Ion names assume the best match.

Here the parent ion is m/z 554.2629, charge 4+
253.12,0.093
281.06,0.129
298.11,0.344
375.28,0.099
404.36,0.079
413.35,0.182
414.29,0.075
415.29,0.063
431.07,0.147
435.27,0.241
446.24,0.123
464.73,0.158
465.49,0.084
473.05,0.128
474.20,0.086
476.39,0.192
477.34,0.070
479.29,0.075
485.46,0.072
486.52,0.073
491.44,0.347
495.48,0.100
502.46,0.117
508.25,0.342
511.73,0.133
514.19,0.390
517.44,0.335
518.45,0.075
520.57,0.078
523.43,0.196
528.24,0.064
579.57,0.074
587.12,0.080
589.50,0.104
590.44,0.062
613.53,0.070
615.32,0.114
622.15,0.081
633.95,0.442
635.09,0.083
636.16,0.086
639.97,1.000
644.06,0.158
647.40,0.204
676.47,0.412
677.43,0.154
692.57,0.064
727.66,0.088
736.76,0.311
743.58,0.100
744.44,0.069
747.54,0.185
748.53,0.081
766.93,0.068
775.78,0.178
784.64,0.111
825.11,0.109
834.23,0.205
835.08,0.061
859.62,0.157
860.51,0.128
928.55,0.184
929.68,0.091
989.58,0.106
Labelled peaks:
* 298.11 = b(2)
* 435.27 = y(3)
* 523.43 = b(14)^3
* 579.57 = b(10)^2
* 615.32 = b(5)
* 639.97 = y(17)^3
* 644.06 = b(11)^2
* 647.40 = y(5)
* 692.57 = b(12)^2
* 736.76 = y(13)^2
* 784.64 = b(14)^2
* 825.11 = b(15)-H2O^2
* 834.23 = b(15)^2
* 928.55 = y(8)
* 929.68 = y(8) iso1
Putative peptide: C(cam)HPGYKPTTDEPT(-h2o)TVIC(cam)QK (65%) or C(cam)HPGYKPTTDEPTT(-h2o)VIC(cam)QK (15%)
These differ only in where the modification sits.
Protein's organism: Homo sapiens
Measured neutral mass: 2213.022 Da

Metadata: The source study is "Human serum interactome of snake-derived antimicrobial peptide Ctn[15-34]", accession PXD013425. The sample was obtained from Homo sapiens. enzyme=trypsin. Fragment spectra were generated by CID and measured on LTQ Orbitrap Velos. Low-resolution MS/MS; allow 0.5 m/z on fragment masses.